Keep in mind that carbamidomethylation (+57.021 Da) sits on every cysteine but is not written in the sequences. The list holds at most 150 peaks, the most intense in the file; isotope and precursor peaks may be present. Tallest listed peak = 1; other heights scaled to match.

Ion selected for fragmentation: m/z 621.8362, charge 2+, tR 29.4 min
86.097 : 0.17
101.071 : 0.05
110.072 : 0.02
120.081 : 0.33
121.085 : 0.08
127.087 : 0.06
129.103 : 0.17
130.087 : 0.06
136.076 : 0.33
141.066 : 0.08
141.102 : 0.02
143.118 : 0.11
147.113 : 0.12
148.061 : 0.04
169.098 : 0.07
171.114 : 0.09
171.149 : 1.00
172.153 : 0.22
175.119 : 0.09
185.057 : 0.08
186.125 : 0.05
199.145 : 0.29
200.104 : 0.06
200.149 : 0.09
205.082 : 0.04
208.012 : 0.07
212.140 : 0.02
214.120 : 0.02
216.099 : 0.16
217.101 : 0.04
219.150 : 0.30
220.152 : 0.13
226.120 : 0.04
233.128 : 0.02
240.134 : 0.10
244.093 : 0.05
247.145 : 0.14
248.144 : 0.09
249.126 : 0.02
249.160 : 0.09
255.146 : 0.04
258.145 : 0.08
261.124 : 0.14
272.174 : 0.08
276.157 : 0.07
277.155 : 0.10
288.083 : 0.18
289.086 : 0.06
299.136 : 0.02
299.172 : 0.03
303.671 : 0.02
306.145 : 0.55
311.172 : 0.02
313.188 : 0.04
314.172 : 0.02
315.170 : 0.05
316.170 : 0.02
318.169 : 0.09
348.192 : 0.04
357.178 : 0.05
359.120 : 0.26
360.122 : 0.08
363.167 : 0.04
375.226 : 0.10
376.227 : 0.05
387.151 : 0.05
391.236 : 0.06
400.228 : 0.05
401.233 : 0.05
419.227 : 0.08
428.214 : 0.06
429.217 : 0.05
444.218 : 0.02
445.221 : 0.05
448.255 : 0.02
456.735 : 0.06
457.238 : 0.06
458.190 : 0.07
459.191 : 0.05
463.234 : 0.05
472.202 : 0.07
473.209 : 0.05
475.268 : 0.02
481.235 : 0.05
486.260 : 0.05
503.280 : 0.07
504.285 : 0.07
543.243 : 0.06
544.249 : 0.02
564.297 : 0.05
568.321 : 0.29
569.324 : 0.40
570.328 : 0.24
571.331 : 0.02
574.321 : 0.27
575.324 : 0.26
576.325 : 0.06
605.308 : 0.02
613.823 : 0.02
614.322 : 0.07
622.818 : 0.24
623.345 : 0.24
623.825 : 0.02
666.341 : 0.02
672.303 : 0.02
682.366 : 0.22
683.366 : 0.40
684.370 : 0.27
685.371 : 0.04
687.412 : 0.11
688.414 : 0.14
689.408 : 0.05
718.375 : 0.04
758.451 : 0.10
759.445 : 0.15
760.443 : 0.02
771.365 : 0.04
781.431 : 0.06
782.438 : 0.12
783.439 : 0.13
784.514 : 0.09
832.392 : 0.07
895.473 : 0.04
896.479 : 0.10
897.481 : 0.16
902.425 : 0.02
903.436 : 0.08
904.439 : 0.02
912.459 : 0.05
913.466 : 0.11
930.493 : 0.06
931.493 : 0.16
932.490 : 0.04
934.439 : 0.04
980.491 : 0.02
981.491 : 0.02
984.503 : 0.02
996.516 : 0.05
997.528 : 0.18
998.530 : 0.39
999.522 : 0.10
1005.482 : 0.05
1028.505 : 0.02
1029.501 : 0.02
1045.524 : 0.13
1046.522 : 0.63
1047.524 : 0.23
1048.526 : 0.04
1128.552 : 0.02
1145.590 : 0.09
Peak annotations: [(175.12, "y1 +R"), (272.17, "y2 +P"), (400.23, "y4 +GA"), (568.32, "y6 +PA"), (682.37, "y7 +N"), (781.43, "y8 +V"), (895.47, "y9 +N"), (996.52, "y10 +T"), (247.15, "b2 +VF"), (348.19, "b3 +T"), (255.15, "y2-NH3"), (444.22, "b4-H2O"), (219.15, "a2"), (120.08, "F immonium"), (121.09, "F immonium M+1")]
Possible sequences:
1. VFTNVNPAGAPR (0.90)
Mods: none
Theoretical neutral mass: 1241.6517 Da
Precursor error: +5.0 ppm
Explained intensity: 12%
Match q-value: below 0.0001

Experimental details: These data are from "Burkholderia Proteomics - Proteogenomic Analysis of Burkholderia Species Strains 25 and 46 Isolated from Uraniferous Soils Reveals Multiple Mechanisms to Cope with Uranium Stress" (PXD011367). The biological material was derived from Burkholderia sp. H5.7(2011). For digestion, trypsin was used. What were the spectra measured on? Q Exactive.